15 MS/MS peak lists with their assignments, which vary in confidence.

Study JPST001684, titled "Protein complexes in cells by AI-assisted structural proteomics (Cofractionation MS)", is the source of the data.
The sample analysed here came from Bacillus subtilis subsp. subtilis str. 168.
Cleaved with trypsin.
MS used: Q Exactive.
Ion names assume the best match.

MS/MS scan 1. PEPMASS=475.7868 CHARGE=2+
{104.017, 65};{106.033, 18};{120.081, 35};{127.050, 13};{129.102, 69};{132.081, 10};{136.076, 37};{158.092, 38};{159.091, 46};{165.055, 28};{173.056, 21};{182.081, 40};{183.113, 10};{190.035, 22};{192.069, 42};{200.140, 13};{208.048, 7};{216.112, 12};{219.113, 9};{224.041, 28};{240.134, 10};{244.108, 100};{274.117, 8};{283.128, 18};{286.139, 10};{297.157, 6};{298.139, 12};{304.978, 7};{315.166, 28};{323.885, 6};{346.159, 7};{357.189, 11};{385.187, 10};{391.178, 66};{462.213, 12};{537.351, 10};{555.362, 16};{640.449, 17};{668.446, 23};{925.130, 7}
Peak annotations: 136.076 (imm(Y)), 182.081 (y1), 283.128 (y2), 537.351 (b5-H2O), 555.362 (b5), 640.449 (a6), 668.446 (b6)
Sequence: RVVISLTY
Confidence in the match: 65%
Next best: none found

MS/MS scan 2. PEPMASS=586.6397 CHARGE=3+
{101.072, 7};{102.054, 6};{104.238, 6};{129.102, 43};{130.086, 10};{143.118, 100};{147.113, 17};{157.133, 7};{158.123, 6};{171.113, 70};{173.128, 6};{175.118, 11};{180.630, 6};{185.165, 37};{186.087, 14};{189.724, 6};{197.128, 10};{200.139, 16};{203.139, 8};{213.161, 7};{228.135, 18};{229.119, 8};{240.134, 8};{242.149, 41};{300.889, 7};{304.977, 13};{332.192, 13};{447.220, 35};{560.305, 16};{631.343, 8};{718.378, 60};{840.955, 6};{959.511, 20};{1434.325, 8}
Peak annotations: 101.072 (imm(Q)), 102.054 (imm(E)), 129.102 (y1-H2O), 130.086 (y1-NH3), 143.118 (a2), 147.113 (y1), 171.113 (b2), 186.087 (internal AN), 200.139 (internal NI-CO), 228.135 (internal NI), 229.119 (internal VE), 242.149 (b3), 332.192 (y3), 447.220 (y4), 560.305 (y5), 631.343 (y6), 718.378 (y7)
Sequence: GLAVEANASNISALN[+0.9840]GQK
Confidence in the match: 90%
Next best: none found
Calculated monoisotopic mass: 1756.8955 Da | Precursor error: +1.0 ppm | Intensity explained: 74%

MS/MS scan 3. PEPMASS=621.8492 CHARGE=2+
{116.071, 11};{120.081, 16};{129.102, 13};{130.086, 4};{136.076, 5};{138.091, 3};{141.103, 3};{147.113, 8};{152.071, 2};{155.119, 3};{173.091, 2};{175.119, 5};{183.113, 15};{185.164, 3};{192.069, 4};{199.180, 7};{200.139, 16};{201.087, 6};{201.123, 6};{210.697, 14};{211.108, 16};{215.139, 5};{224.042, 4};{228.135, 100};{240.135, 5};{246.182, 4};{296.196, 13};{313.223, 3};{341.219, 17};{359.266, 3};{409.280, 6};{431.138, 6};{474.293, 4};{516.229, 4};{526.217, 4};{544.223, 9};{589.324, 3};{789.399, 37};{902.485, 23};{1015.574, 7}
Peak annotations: 129.102 (y1-H2O), 130.086 (y1-NH3), 147.113 (y1), 173.091 (internal GE[+14.0157]-CO), 200.139 (a2), 201.087 (internal GE[+14.0157]), 211.108 (b2-NH3), 228.135 (b2), 246.182 (y2), 313.223 (a3), 341.219 (b3), 359.266 (y3), 431.138 (internal GE[+14.0157]DD), 474.293 (y4), 589.324 (y5), 789.399 (y7), 902.485 (y8), 1015.574 (y9)
Sequence: LNIIGE[+14.0157]DDIVK
Confidence in the match: 80%
Next best: LNIIGED[+14.0157]DIVK, 5%
Too few site-determining ions to place the modification firmly.

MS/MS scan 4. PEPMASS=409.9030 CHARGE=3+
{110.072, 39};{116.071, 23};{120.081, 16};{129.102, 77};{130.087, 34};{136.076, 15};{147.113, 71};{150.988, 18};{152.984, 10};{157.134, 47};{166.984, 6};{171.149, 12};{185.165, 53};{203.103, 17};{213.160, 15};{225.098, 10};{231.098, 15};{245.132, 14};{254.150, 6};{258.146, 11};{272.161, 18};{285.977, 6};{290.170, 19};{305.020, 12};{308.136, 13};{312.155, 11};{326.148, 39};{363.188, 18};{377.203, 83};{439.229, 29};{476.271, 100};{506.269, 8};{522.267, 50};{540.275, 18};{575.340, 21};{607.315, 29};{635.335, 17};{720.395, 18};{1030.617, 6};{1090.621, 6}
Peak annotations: 110.072 (imm(H)), 129.102 (y1-H2O), 130.087 (y1-NH3), 147.113 (y1), 185.165 (internal IV-CO), 203.103 (internal SE[+14.0157]-CO), 213.160 (internal IV), 225.098 (internal SH), 231.098 (internal SE[+14.0157]), 272.161 (y2-H2O), 290.170 (y2), 308.136 (b3-H2O), 326.148 (b3), 377.203 (y3), 439.229 (b4), 476.271 (y4), 522.267 (b5-H2O), 540.275 (b5), 575.340 (y5)
Sequence: TSHITIVVSE[+14.0157]K
Confidence in the match: 90%
Next best: none found
Calculated monoisotopic mass: 1226.6871 Da | Precursor error: +0.1 ppm | Intensity explained: 70%

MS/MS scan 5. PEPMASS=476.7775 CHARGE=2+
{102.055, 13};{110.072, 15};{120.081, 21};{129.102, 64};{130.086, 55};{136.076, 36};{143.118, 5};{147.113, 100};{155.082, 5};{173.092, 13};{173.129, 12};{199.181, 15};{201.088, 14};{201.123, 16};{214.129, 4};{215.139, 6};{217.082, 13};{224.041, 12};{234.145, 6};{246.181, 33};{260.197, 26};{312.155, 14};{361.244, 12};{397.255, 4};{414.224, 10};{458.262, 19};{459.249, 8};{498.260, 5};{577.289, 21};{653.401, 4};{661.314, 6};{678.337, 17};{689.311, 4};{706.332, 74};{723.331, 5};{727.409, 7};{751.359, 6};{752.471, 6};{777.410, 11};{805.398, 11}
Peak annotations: 102.055 (imm(E)), 110.072 (imm(H)), 129.102 (y1-H2O), 130.086 (y1-NH3), 147.113 (y1), 173.092 (a2), 201.088 (b2), 260.197 (y2), 397.255 (y3), 653.401 (y5), 752.471 (y6)
Sequence: AEVLE[+14.0157]HIK
Confidence in the match: 90%
Next best: none found
Calculated monoisotopic mass: 951.5389 Da | Precursor error: +1.6 ppm | Intensity explained: 43%

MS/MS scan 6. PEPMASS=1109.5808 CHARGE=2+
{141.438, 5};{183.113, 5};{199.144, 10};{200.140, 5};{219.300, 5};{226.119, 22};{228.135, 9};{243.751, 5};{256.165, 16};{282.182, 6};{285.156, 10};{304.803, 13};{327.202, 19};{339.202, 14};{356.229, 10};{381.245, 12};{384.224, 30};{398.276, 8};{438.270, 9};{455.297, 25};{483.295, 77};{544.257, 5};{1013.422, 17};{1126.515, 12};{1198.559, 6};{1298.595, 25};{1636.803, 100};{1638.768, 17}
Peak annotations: nothing assigned
Sequence: unassigned

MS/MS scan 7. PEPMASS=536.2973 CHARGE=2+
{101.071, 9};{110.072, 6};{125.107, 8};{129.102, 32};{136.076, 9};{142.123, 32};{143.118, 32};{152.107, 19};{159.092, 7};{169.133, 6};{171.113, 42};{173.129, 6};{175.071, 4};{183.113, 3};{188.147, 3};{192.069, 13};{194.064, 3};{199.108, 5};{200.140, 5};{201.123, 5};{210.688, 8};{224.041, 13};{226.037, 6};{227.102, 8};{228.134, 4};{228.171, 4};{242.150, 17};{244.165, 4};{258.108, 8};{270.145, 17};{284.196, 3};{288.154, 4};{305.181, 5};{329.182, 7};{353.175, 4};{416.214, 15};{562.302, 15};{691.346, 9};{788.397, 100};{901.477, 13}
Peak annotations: 143.118 (a2), 171.113 (b2), 199.108 (internal PE-CO), 227.102 (internal PE), 284.196 (b3), 562.302 (y4), 691.346 (y5), 788.397 (y6), 901.477 (y7)
Sequence: AVLPEMIE[+14.0157]R
Confidence in the match: 80%
Next best: AVLPEMIER[+14.0157], 5%
Too few site-determining ions to place the modification firmly.

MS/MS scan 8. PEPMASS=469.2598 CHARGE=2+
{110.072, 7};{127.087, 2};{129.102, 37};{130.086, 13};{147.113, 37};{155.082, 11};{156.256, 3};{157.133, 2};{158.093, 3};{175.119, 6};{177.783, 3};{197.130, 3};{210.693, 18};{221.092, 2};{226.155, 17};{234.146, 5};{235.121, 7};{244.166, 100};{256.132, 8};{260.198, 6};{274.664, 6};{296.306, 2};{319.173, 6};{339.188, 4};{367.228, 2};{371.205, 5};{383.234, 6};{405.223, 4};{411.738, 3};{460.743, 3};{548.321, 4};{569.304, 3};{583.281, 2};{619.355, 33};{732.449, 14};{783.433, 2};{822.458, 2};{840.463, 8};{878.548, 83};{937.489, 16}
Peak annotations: 110.072 (imm(H)), 127.087 (a2), 129.102 (y1-H2O), 130.086 (y1-NH3), 147.113 (y1), 155.082 (b2), 234.146 (y2), 256.132 (b3), 371.205 (y3), 460.743 (parent-NH3^2), 569.304 (y5), 783.433 (y7), 822.458 (y8-H2O), 840.463 (y8)
Sequence: PGTITPHSK
Confidence in the match: 99%
Next best: none found
Calculated monoisotopic mass: 936.5029 Da | Precursor error: +2.3 ppm | Intensity explained: 29%

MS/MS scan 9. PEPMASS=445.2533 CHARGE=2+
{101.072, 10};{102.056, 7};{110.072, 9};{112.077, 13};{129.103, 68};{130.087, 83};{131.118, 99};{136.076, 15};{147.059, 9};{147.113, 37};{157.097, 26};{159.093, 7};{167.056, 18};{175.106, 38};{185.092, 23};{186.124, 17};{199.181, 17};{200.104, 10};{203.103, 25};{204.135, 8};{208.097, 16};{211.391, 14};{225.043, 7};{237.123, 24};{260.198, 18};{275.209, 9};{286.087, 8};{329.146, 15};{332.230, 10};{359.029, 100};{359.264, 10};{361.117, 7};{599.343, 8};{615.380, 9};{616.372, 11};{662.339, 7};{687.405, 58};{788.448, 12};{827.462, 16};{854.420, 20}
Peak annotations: 101.072 (imm(Q)), 129.103 (y1-H2O), 130.087 (y1-NH3), 147.113 (y1), 175.106 (a2), 185.092 (b2-H2O), 203.103 (b2), 260.198 (y2), 329.146 (internal AQQ[+0.9840]), 359.264 (y3), 599.343 (y5-NH3), 616.372 (y5), 687.405 (y6), 788.448 (y7)
Sequence: TTAQQ[+0.9840]VLK
Confidence in the match: 75%
Next best: TTAQ[+0.9840]QVLK, 20%
Too few site-determining ions to place the modification firmly.

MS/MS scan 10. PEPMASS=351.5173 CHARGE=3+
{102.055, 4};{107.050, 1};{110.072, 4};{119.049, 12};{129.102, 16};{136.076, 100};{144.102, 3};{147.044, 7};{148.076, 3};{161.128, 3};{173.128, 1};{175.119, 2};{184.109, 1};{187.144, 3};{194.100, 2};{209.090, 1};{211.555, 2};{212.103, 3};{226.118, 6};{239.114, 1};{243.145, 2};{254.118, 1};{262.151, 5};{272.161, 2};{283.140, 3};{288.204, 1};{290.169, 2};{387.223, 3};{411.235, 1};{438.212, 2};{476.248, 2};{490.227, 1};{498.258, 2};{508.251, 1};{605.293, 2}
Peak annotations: 102.055 (imm(E)), 110.072 (imm(H)), 129.102 (y1-H2O), 272.161 (y2-H2O), 290.169 (y2), 387.223 (y3), 438.212 (b5), 476.248 (y9^2), 498.258 (y4-H2O)
Sequence: TAHAGVEPE[+14.0157]K
Confidence in the match: 40%
Next best: none found

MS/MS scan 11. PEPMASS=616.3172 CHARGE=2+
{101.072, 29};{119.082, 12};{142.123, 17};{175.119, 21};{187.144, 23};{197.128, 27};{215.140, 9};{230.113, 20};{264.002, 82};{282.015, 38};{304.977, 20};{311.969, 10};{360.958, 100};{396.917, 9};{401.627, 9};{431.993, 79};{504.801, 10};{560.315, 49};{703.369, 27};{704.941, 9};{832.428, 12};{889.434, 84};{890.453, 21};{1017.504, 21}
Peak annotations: 101.072 (imm(Q)), 175.119 (y1), 187.144 (a2), 197.128 (b2-H2O), 215.140 (b2), 560.315 (y5), 703.369 (y6), 832.428 (y7), 889.434 (y8), 1017.504 (y9)
Sequence: ITQGEE[+14.0157]GSQIR
Confidence in the match: 90%
Next best: none found
Calculated monoisotopic mass: 1230.6204 Da | Precursor error: -0.5 ppm | Intensity explained: 41%

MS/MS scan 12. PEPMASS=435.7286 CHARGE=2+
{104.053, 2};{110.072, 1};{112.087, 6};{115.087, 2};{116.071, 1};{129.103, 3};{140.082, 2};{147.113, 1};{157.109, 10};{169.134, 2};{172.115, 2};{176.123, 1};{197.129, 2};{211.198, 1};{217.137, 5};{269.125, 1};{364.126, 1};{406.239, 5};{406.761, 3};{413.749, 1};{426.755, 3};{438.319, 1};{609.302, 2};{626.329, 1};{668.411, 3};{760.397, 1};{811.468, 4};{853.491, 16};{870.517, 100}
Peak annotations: 104.053 (imm(M)), 110.072 (imm(H)), 129.103 (y1-H2O), 147.113 (y1), 217.137 (a2), 609.302 (y5-NH3), 626.329 (y5)
Sequence: MLQN[+0.9840]HVK
Confidence in the match: 30%
Next best: MLQ[+0.9840]NHVK, 15%
Too few site-determining ions to place the modification firmly.

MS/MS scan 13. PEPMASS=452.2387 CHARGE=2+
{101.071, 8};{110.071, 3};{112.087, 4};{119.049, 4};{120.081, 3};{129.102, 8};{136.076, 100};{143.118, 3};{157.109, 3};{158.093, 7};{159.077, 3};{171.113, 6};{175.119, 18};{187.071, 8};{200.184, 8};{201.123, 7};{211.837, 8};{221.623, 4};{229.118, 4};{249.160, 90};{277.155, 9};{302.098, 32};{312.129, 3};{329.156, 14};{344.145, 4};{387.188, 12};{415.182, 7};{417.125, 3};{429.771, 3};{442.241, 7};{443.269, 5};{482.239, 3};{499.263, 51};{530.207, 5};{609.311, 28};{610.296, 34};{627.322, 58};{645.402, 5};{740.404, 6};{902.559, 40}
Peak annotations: 101.071 (imm(Q)), 112.087 (imm(R-NH3)), 136.076 (imm(Y)), 143.118 (internal GL-CO), 157.109 (y1-H2O), 158.093 (y1-NH3), 171.113 (internal GL), 175.119 (y1), 221.623 (y4^2), 249.160 (a2), 277.155 (b2), 312.129 (y3-NH3), 329.156 (y3), 442.241 (y4), 482.239 (y5-NH3), 499.263 (y5), 610.296 (y6-NH3), 627.322 (y6), 740.404 (y7)
Sequence: YIQGLN[-17.0265]GR
Confidence in the match: 75%
Next best: none found

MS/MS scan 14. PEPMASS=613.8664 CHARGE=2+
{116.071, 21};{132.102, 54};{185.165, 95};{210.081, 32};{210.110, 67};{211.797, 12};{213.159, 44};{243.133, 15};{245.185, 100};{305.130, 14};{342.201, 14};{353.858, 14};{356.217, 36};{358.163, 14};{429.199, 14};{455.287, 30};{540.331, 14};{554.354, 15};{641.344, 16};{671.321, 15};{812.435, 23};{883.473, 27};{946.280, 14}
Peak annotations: 132.102 (y1), 185.165 (a2), 213.159 (b2), 243.133 (internal VE[+14.0157]), 245.185 (y2), 342.201 (internal VE[+14.0157]V), 356.217 (b3), 429.199 (internal VEEA), 455.287 (b4), 554.354 (b5), 812.435 (b7), 883.473 (b8)
Sequence: LVE[+14.0157]VVEEAVII
Confidence in the match: 90%
Next best: none found
Calculated monoisotopic mass: 1225.7170 Da | Precursor error: +1.1 ppm | Intensity explained: 67%

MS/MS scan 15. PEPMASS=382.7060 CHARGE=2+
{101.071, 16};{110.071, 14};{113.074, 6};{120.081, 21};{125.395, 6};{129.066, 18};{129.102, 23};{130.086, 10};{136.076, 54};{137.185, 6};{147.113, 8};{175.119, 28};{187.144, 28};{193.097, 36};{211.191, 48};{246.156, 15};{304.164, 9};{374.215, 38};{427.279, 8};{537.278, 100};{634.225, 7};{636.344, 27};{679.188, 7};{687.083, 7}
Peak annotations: 101.071 (a2), 129.066 (b2), 136.076 (imm(Y)), 246.156 (y2), 374.215 (y3), 537.278 (y4), 636.344 (y5)
Sequence: GAVYQGR[+14.0157]
Confidence in the match: 45%
Next best: none found